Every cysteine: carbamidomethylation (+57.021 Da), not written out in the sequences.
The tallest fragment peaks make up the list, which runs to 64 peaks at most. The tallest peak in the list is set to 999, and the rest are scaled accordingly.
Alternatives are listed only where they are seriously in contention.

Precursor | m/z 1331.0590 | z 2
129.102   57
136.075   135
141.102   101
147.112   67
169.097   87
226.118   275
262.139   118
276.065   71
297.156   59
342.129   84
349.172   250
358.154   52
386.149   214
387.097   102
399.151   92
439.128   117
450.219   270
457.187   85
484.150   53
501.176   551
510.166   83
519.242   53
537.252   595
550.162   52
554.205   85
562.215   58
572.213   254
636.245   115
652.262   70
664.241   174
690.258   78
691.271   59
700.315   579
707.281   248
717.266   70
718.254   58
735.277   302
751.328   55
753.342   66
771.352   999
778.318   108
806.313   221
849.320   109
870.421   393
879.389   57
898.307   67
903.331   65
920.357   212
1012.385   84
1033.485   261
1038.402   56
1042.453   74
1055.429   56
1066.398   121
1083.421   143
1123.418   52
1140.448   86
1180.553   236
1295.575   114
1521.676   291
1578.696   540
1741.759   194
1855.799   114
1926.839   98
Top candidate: APQCDYANYGPEDFYVAYSTSDK
Estimated probability: 0.99
Could also be: n/a
PTMs: only the fixed ones
Molecular formula: C118H161N27O42S
Monoisotopic mass: 2660.1013 Da
Intensity explained: 90%
Bond coverage: 20 of 22
Order taken from the database: A1-P2, P11-E12
Fragment annotation:
m/z 771.352: y7
m/z 537.252: y5
m/z 700.315: y6
m/z 501.176: int PQCD
m/z 1578.696: y14
m/z 870.421: y8
m/z 735.277: b6
m/z 1521.676: y13
m/z 226.118: int PQ
m/z 450.219: y4
m/z 1033.485: y9
m/z 572.213: b5
m/z 349.172: y3
m/z 707.281: a6
m/z 1180.553: y10
m/z 806.313: b7
m/z 386.149: int PQC
m/z 920.357: b8
m/z 1741.759: y15
m/z 664.241: int PQCDY
m/z 1083.421: b9
m/z 136.075: imm. Y
m/z 1066.398: b9-NH3
m/z 262.139: y2
m/z 439.128: int CDY
m/z 1295.575: y11
m/z 1855.799: y16
m/z 778.318: a7
m/z 141.102: a2
m/z 1926.839: y17
m/z 399.151: int GPED
m/z 169.097: b2
m/z 1140.448: b10
m/z 554.205: b5-H2O
m/z 457.187: b4
m/z 342.129: int PED
m/z 510.166: int CDYA
m/z 276.065: int CD
m/z 717.266: b6-H2O
m/z 652.262: int PEDFY
m/z 147.112: y1
m/z 753.342: y7-H2O
m/z 903.331: b8-NH3
m/z 297.156: b3
m/z 718.254: b6-NH3
m/z 129.102: y1-H2O
m/z 1055.429: a9
m/z 751.328: int PEDFYV
m/z 519.242: y5-H2O
m/z 1123.418: b10-NH3

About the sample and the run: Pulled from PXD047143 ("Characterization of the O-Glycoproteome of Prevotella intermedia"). Taxon: Prevotella intermedia ATCC 25611 = DSM 20706. The enzyme used for digestion was trypsin. Which instrument? Orbitrap Fusion Lumos.